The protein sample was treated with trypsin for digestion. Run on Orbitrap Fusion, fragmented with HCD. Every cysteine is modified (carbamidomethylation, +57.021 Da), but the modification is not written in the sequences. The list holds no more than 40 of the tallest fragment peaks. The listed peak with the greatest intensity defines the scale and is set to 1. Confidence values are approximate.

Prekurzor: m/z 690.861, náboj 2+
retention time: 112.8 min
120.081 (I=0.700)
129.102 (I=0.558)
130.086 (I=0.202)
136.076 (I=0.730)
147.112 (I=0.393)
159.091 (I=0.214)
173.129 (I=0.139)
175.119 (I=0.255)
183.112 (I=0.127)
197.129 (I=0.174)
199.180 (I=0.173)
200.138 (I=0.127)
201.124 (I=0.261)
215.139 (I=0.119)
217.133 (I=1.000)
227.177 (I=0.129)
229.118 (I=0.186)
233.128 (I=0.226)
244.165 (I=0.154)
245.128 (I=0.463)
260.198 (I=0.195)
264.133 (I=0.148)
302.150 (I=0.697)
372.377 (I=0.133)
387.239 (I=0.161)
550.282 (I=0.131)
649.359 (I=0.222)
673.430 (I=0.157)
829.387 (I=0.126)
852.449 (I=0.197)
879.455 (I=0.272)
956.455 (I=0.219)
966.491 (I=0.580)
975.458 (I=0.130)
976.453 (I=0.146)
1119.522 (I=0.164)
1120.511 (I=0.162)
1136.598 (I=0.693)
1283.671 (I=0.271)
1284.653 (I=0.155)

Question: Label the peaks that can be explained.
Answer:
| m/z | ion |
|---|---|
| 147.11 | y1 |
| 260.20 | y2 |
| 649.36 | y5 |
| 879.46 | y7 |
| 966.49 | y8 |
| 1136.60 | y10 |
| 1283.67 | y11 |
| 245.13 | b2 |
| 302.15 | b3 |
| 129.10 | y1-H2O |
| 130.09 | y1-NH3 |
| 829.39 | b8-NH3 |
| 975.46 | b9-H2O |
| 976.45 | b9-NH3 |
| 217.13 | a2 |
| 173.13 | internal LS-CO |
| 183.11 | internal LS-H2O |
| 201.12 | internal LS |
| 120.08 | imm(F) |

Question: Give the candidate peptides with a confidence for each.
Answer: PFGLSTENFQIK [almost certain]

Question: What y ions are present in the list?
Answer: y1, y2, y5, y7, y8, y10 and y11.

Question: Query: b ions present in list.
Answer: b2 and b3.